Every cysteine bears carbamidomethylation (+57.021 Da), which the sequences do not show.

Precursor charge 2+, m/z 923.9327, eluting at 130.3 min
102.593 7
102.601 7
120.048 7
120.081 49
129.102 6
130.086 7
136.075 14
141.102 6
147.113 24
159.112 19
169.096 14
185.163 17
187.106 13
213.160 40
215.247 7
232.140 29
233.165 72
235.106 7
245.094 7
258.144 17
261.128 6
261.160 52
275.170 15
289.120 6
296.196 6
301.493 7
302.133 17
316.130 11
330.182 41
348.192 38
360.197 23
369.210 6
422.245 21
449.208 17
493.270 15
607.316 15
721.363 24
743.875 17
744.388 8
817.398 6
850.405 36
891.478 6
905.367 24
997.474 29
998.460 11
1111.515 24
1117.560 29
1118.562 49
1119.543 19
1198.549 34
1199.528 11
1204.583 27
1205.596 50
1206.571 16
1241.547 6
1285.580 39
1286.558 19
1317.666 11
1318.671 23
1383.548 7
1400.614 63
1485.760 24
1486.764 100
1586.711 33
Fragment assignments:
120.08 Imm-F
129.10 y1-H2O
130.09 y1-NH3
147.11 y1
159.11 int. SV-CO
169.10 int. SV-H2O
187.11 int. SV
233.17 a2
235.11 int. FS
258.14 y2-NH3
261.16 b2
275.17 y2
302.13 int. SVD
330.18 b3-H2O
348.19 b3
422.25 y3
493.27 y4
607.32 y5
721.36 y6
850.41 b8
997.47 b9
1111.52 y9
1198.55 y10
1285.58 y11
1400.61 y12
1586.71 y14
Proposed sequence: LFSVDSSNFENNAFQK (confidence 99%)
Mass error: -1.4 ppm
Matched intensity: 51%
Protein: diphthine methyl ester synthase (DPH5, F1P418)
Species: Gallus gallus
Measured neutral mass: 1845.851 Da
Probably mixed in: VLM(+15.99)PALSPTMEEGNIVK (2+, m/z 922.98): b2 213.16, b3 360.20, y10 1117.56, y11 1204.58, y12 1317.67, y14 1485.76

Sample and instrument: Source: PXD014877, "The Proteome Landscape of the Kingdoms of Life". The sample: organism: Gallus gallus; fraction: high-pH fraction 7. Digestion was done with trypsin. Instrument = Q Exactive; fragmentation = HCD.